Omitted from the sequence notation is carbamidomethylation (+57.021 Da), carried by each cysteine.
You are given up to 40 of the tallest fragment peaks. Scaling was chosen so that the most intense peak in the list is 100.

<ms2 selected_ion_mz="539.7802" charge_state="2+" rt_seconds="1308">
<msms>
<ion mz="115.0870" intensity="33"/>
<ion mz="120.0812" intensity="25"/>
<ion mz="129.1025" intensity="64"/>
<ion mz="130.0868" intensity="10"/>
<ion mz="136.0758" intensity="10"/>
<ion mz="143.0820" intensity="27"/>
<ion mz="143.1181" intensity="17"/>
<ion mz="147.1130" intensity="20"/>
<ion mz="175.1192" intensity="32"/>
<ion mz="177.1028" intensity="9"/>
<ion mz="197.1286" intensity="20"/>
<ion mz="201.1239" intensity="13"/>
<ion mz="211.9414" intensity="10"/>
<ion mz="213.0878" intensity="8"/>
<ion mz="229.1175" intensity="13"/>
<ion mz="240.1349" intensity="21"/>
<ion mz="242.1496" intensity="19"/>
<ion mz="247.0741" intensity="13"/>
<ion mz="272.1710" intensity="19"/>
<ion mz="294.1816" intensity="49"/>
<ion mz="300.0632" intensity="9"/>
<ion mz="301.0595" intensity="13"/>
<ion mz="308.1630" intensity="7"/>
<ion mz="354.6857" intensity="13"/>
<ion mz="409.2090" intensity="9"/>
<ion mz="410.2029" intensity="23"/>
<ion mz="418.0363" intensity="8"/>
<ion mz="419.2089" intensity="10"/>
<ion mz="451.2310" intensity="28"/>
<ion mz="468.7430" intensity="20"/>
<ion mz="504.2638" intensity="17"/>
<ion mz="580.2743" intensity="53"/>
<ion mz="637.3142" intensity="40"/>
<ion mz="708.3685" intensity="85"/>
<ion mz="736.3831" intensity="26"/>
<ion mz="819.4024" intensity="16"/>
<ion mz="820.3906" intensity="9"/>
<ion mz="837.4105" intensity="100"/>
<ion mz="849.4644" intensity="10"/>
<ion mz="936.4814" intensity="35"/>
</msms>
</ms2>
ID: AAVEKEFER (prob. 99%)
PTMs: none; Molecular formula: C47H75N13O16; Explained intensity: 59%; Protein: tRNA uridine 5-carboxymethylaminomethyl modification enzyme MnmG (mnmG, Q181S8); Stretches of unproven order: F7-E8
Ion assignments:
- 837.4105: y6
- 708.3685: y5
- 580.2743: y4
- 936.4814: y7
- 115.0870: a2
- 175.1192: y1
- 451.2310: y3
- 143.0820: b2
- 120.0812: Imm-F
- 410.2029: y6-H2O++
- 468.7430: y7++
- 242.1496: b3
- 504.2638: y8++
- 819.4024: y6-H2O
- 354.6857: y5++
- 229.1175: internal VE
- 201.1239: internal VE-CO
- 419.2089: y6++
- 820.3906: y6-NH3

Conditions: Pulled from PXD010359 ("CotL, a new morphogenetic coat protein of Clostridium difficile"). This sample is of Clostridioides difficile 630 origin. Sample conditions: strain: 630; material: spores; extract: total spore proteins, urea 8 M. Enzymatic digestion was performed using trypsin. The instrument in this experiment was Q Exactive HF; ions were fragmented by HCD.